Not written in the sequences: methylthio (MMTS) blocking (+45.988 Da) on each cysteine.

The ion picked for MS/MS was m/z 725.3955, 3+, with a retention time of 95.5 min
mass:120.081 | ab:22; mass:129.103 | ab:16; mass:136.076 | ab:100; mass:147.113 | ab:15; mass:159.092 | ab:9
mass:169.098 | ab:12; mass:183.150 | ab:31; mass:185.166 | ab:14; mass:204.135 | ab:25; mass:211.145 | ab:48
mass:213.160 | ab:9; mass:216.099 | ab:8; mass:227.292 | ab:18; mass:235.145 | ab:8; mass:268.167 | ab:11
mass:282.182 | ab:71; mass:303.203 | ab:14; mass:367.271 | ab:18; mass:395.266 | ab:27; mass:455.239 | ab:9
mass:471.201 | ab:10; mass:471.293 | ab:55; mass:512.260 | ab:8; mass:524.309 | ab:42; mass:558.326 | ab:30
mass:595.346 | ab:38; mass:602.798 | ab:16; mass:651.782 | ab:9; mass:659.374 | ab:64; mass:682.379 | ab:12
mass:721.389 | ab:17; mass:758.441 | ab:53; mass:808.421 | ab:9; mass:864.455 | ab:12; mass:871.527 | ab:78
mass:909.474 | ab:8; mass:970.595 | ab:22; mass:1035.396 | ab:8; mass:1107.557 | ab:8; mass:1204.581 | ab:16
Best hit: (+26.02)-LAALEASGSTNYVLVTSPAVGK
Certainty: 90%
Precursor error: +0.7 ppm; Explained intensity: 86%; Bonds covered: 15 of 21; Observed mass: 2173.165 Da; Residues the ladder does not order: L1-A2, G8-Y12, P18-A19
Labelled peaks: 147.113 y1 | 204.135 y2 | 303.203 y3 | 471.293 y5 | 558.326 y6 | 659.374 y7 | 758.441 y8 | 871.527 y9 | 970.595 y10 | 211.145 b2 | 282.182 b3 | 395.266 b4 | 524.309 b5 | 595.346 b6 | 682.379 b7 | 1204.581 b12 | 129.103 y1-H2O | 721.389 b8-H2O | 808.421 b9-H2O | 909.474 b10-H2O | 183.150 a2 | 367.271 a4 | 169.098 internal PA | 185.166 internal VL-CO | 213.160 internal VL | 216.099 internal TN | 268.167 internal PAV | 136.076 imm(Y)

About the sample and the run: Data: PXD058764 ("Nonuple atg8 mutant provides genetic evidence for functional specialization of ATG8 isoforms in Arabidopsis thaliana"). Biological source: Arabidopsis thaliana. Digestion: trypsin. Instrument: Orbitrap Exploris 480, HCD.